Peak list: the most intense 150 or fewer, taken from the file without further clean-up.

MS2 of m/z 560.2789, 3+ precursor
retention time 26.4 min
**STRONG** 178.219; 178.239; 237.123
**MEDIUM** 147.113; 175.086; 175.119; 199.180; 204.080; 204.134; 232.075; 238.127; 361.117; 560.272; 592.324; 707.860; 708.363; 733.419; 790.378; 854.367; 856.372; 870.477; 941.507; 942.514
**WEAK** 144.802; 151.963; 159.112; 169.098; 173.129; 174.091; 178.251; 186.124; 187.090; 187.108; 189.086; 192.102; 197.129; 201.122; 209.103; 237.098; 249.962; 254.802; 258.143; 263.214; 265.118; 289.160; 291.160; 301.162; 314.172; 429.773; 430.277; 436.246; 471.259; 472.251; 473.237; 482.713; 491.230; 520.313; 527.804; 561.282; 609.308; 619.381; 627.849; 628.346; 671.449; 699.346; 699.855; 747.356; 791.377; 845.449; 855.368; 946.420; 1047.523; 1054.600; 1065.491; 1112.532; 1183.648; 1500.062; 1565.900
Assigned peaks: 204.134: y1 +K(+57.02) | 520.313: y4 +STK | 619.381: y5 +V | 733.419: y6 +N | 870.477: y7 +H | 941.507: y8 +A | 471.259: y8(2+) | 1054.600: y9 +I | 527.804: y9(2+) | 1183.648: y10 +E | 592.324: y10(2+) | 627.849: y11(2+) +A | 707.860: y12(2+) +C(+57.02) | 265.118: b2 +TY | 946.420: b8 | 186.124: y1-18 | 187.108: y1-17 | 699.346: y12-17(2+) | 237.123: a2 | 314.172: internal AEI | 361.117: internal C(+57.02)AE | 238.127: a2 13C | 628.346: y11(2+) 13C | 708.363: y12(2+) 13C | 942.514: y8 13C
Peptide: TYC(+57.02)AEIAHNVSTKK(+57.02)
Confidence: likely
Next best: none in contention

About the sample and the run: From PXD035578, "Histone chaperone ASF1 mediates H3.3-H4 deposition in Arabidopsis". Sample source (organism): Arabidopsis thaliana. Experimental condition: strain: Col-0; method: IP-MS, 140 min gradient, Orbitrap. For digestion, trypsin was used. The spectra were recorded with HCD fragmentation.